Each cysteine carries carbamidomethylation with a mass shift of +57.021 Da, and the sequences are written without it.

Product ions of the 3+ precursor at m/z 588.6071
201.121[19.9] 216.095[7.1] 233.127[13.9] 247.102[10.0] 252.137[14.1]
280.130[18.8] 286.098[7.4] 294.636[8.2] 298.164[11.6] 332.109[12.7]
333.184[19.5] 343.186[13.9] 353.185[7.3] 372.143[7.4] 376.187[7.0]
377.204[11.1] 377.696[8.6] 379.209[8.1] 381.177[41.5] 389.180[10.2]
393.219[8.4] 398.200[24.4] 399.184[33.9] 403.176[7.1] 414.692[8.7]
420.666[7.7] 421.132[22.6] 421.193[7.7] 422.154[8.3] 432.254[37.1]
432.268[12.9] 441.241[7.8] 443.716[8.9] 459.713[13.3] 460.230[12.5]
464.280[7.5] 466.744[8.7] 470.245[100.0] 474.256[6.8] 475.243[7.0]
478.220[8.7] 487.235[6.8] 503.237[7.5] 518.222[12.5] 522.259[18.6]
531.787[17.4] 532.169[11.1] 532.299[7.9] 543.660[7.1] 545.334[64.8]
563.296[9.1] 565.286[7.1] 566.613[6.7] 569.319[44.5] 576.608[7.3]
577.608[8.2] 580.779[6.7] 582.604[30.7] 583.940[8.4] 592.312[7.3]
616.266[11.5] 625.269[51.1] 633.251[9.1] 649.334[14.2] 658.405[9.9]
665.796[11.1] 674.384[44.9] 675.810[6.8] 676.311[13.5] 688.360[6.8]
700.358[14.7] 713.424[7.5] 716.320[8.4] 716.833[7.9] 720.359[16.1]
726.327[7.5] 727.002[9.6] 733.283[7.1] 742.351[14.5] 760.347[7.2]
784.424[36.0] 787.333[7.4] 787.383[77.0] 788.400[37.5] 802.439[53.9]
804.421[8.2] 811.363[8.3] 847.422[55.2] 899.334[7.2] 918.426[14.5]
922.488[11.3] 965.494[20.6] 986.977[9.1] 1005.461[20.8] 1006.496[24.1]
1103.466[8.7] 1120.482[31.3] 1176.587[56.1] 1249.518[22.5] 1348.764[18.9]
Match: QSVTVEDSMSMVHASR (near certain)
Mods: none
Molecular formula: C70H118N22O27S2
Share of listed intensity explained: 33%
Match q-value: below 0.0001
Source protein: NAD-dependent formate dehydrogenase alpha subunit (CCNA_01301, A0A0H3C930)
Neutral mass: 1762.799 Da
Residues whose order the peaks leave open: Q1-S2, V3-V5, A14-R16
Peak assignments: 216.095 is b2, 332.109 is int EDS, 333.184 is y3, 398.200 is b4-H2O, 399.184 is b4-NH3, 459.713 is y8²⁺, 470.245 is y4, 503.237 is y9²⁺, 569.319 is y5, 582.604 is parent-H2O³⁺, 616.266 is y11-H2O²⁺, 625.269 is y11²⁺, 665.796 is y12-H2O²⁺, 700.358 is y6, 716.320 is b13²⁺, 787.383 is y7, 918.426 is y8, 1005.461 is y9, 1103.466 is y10-NH3, 1120.482 is y10, 1249.518 is y11
Another precursor seems to contribute: DPYQELGVTR, charge 2, m/z 589.30; its peaks: 432.254 is y4, 633.251 is b5, 674.384 is y6, 802.439 is y7

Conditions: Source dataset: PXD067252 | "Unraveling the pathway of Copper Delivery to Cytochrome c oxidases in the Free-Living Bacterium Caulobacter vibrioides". Organism: Caulobacter vibrioides NA1000. The study examines how Caulobacter vibrioides delivers copper to its aa3-type and cbb3-type cytochrome c oxidases, including the roles of the FixI ATPase, the PccA chaperone, CtaG and the outer membrane receptor TccA. Label-free proteomics compared whole-cell proteomes of wild type and Cu-trafficking or oxidase mutants, and of cells grown aerobically or microaerobically in PYE medium. Sample details: strain: NA1000; material: whole cells. Proteolysis: trypsin. The mass spectrometer was timsTOF Pro.